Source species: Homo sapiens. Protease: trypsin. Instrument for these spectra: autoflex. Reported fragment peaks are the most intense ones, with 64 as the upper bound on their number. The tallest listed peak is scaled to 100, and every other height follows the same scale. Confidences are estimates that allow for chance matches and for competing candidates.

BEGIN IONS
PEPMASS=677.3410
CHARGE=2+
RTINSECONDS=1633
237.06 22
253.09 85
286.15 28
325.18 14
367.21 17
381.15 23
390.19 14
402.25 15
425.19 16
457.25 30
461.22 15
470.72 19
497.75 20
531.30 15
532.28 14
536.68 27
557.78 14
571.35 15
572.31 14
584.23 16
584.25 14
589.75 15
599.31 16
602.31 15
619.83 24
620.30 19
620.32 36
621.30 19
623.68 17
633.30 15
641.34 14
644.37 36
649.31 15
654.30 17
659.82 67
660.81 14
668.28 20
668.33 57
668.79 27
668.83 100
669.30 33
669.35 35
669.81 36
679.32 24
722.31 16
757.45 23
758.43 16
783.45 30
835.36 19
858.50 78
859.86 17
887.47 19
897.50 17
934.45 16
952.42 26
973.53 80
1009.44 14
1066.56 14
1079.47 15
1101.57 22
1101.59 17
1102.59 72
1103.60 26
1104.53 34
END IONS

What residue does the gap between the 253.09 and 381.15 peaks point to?
The interval measures 128.06 and matches glutamine (Q), residue mass 128.06.

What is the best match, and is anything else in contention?
1. DHQDTLLEVQR: confident

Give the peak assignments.
  253.09 b2
  286.15 y2-NH3
  381.15 b3
  402.25 y3
  531.30 y4
  619.83 y10^2
  644.37 y5
  668.33 p-H2O^2
  668.83 p-NH3^2
  757.45 y6
  858.50 y7
  973.53 y8
  1101.59 y9